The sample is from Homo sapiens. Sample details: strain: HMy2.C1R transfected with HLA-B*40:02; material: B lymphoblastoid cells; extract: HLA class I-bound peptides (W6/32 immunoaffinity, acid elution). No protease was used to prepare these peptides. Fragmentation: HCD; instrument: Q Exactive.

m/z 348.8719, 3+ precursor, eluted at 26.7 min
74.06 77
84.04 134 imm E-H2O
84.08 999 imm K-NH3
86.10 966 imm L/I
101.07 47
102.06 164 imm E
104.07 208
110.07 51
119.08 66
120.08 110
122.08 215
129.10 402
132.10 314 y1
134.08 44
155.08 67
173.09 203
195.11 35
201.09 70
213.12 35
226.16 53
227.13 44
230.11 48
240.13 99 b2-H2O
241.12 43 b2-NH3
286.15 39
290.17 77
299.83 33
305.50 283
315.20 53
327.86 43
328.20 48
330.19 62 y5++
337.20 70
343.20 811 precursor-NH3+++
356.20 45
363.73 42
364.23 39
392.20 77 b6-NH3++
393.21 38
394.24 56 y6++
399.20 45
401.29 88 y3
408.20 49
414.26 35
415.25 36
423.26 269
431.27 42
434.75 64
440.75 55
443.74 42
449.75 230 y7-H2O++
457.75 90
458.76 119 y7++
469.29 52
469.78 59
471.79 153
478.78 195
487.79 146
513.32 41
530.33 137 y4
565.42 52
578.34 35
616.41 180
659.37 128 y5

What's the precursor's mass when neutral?
The expression (m/z − 1.00728) × 3 evaluates to 1043.594 Da.

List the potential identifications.
1) KEKEERLL - 99%

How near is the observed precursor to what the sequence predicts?
The calculated m/z is 348.8731, so the error is -3.5 ppm.

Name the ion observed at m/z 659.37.
m/z 659.37 is assigned as y5, that is, the last 5 residues (EERLL), charge 1+.

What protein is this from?
Biorientation of chromosomes in cell division protein 1-like 1 (BOD1L1, Q8NFC6), residues 499 to 506.